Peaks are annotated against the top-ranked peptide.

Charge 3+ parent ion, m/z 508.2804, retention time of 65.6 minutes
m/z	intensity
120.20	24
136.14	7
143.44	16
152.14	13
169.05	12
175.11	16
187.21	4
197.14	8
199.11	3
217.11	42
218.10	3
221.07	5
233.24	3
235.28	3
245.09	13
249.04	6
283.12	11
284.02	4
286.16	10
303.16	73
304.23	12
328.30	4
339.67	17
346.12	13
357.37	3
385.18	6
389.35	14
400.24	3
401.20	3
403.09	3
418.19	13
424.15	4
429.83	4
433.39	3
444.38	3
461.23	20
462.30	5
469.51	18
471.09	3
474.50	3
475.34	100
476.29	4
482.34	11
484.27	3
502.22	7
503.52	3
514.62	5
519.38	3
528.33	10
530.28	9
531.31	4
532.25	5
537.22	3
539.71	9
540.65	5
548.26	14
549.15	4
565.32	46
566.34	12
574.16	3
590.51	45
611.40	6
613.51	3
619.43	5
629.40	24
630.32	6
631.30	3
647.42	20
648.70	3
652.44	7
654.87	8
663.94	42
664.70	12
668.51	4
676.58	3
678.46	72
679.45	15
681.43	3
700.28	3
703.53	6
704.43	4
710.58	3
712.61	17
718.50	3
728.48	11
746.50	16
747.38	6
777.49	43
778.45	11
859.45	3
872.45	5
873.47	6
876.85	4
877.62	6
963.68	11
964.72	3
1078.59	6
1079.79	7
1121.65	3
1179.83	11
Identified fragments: 175.11 = y1 +R | 303.16 = y2 +K | 152.14 = y2++ | 418.19 = y3 +D | 565.32 = y4 +F | 283.12 = y4++ | 678.46 = y5 +L | 339.67 = y5++ | 777.49 = y6 +V | 389.35 = y6++ | 963.68 = y8 +SV | 482.34 = y8++ | 1078.59 = y9 +D | 539.71 = y9++ | 1179.83 = y10 +T | 590.51 = y10++ | 663.94 = y11++ +F | 712.61 = y12++ +P | 475.34 = y12+++ | 197.14 = b2 +VP | 647.42 = b6 | 746.50 = b7 +V | 286.16 = y2-NH3 | 400.24 = y3-H2O | 548.26 = y4-NH3 | 629.40 = b6-H2O | 169.05 = a2 | 120.20 = imm(F) | 549.15 = y4-NH3 isotope | 566.34 = y4 isotope | 630.32 = b6-H2O isotope | 679.45 = y5 isotope | 747.38 = b7 isotope | 778.45 = y6 isotope | 964.72 = y8 isotope
Proposed sequence: VPFTDSVVLFDKR, probability 99%
Chemical formula: C71H111N17O20
Precursor mass error: +0.2 ppm
Neutral mass: 1521.819 Da
Order not fixed by the main ion series: none

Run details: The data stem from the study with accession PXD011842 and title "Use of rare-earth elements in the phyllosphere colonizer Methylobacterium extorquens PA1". Sample: Methylorubrum extorquens PA1. Sample details: strain: PA1; material: bacterial cells. Digestion of the proteins employed trypsin. The fragmentation method was HCD, and the measurements were made on Orbitrap Fusion. Fragment masses are of low resolution, good to about 0.5 m/z.